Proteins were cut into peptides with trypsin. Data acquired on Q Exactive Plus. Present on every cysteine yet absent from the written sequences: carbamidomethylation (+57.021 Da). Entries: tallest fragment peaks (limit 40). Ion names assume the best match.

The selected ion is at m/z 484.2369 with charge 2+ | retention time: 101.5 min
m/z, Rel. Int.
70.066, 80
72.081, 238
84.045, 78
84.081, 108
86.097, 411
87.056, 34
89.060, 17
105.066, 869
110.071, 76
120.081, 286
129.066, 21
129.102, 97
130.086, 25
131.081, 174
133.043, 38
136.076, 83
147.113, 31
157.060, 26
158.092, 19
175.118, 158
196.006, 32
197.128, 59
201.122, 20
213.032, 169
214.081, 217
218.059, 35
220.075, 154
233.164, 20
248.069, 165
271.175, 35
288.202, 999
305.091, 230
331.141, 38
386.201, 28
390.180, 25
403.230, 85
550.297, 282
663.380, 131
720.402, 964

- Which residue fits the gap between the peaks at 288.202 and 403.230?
  Here the gap is 115.028, a match for aspartate (D) with its residue mass of 115.027.

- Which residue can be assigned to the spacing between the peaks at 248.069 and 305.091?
  A difference of 57.022 is observed; it matches glycine (G), residue mass 57.021.

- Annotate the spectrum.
  y1 175.118; y2 288.202; y3 403.230; y4 550.297; y5 663.380; y6 720.402; b2 248.069; b3 305.091; y1-NH3 158.092; y2-NH3 271.175; y3-NH3 386.201; a2 220.075; internal-CG 218.059; internal-CGL 331.141; imm. L/I 86.097; imm. F 120.081; imm. C(cam) 133.043

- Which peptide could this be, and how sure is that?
  1. SCGLFDLR	confident

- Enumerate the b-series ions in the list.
  b2 and b3.

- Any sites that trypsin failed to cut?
  No site was missed.